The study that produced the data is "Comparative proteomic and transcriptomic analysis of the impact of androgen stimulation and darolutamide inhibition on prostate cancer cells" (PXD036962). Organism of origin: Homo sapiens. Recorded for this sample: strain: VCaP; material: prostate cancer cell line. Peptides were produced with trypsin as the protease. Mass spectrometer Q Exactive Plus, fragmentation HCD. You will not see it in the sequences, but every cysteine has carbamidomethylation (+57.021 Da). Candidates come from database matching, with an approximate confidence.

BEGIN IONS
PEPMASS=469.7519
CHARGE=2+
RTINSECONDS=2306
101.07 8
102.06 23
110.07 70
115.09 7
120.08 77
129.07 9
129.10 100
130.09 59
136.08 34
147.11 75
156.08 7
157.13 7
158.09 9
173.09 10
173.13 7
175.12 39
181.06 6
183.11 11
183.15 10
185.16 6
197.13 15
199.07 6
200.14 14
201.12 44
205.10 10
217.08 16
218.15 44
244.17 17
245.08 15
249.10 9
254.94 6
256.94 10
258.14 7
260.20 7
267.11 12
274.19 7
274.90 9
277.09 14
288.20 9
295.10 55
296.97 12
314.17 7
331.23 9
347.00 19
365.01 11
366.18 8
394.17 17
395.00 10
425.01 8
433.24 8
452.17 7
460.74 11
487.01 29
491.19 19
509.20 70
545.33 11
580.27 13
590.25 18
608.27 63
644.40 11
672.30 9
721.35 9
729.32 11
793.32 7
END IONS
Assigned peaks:
y1 147.11
y2 218.15
y3 331.23
y5 545.33
y6 644.40
b2 295.10
b3 394.17
b4 509.20
b5 608.27
b6 721.35
y1-H2O 129.10
y1-NH3 130.09
y2-H2O 200.14
y2-NH3 201.12
b2-H2O 277.09
b4-H2O 491.19
b5-H2O 590.25
a2 267.11
a3 366.18
a5 580.27
prec-H2O++ 460.74
internal VDV 314.17
Imm-E 102.06
Imm-H 110.07
Sequence: (+27.99)-EHVDVIAK
Estimated confidence: 85%
Modifications: formylation on the N-terminus; Molecular formula: C41H67N11O14; Calculated monoisotopic mass: 937.4869 Da; Precursor mass error: +2.5 ppm; Cleavages seen: 6 of 7; From protein: Protein RRP5 homolog (PDCD11, Q14690); Protein positions: 1759-1766; Observed mass: 937.489 Da; Residues the ladder does not order: E1-H2